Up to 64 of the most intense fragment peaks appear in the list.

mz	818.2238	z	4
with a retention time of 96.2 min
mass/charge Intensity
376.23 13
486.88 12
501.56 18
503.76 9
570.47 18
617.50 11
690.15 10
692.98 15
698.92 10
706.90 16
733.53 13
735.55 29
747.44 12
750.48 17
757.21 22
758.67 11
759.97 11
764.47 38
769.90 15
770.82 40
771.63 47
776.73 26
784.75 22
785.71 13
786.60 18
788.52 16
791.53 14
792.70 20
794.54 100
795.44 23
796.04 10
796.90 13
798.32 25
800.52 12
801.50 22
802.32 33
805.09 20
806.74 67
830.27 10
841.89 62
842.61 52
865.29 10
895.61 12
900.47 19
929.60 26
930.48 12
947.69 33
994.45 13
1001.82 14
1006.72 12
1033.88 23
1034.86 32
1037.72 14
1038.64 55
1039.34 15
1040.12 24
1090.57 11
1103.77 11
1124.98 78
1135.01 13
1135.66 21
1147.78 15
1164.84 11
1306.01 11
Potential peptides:
- [+229.1629]-AETK[+229.1629]LPGQEGAAAPGEAGAVC[+57.0215]LK[+229.1629]K[+229.1629] (very high)
Modifications: a TMT 6/10/11-plex tag on the N-terminus, a TMT 6/10/11-plex tag on K4, carbamidomethylation on C21, a TMT 6/10/11-plex tag on K23 and a TMT 6/10/11-plex tag on K24 | Formula: C132[13C]16H249N33[15N]4O42S | Mass error: +1.1 ppm | Backbone bonds with an ion: 12 of 23 | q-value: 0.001 | Observed mass: 3268.866 Da | Order not shown by the fragments: A1-E2, T3-L5, P6-Q8, P14-A17, G18-V20, C21-L22
Explained peaks: 376.23 -> y1, 733.53 -> y2, 1006.72 -> y4, 617.50 -> y7 2+, 794.54 -> y11 2+, 830.27 -> y12 2+, 929.60 -> y15 2+, 994.45 -> y16 2+, 1135.01 -> y19 2+, 947.69 -> y22 3+, 1001.82 -> b5, 501.56 -> b5 2+, 706.90 -> b9 2+, 735.55 -> b10 2+, 770.82 -> b11 2+, 806.74 -> b12 2+, 841.89 -> b13 2+, 1038.64 -> b18-H2O 2+

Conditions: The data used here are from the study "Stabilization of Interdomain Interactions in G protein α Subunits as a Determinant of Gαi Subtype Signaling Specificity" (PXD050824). Derived from Homo sapiens. Digestion was done with trypsin. MS instrument: Orbitrap Fusion | fragmentation: CID. Fragment tolerance: 0.5 m/z.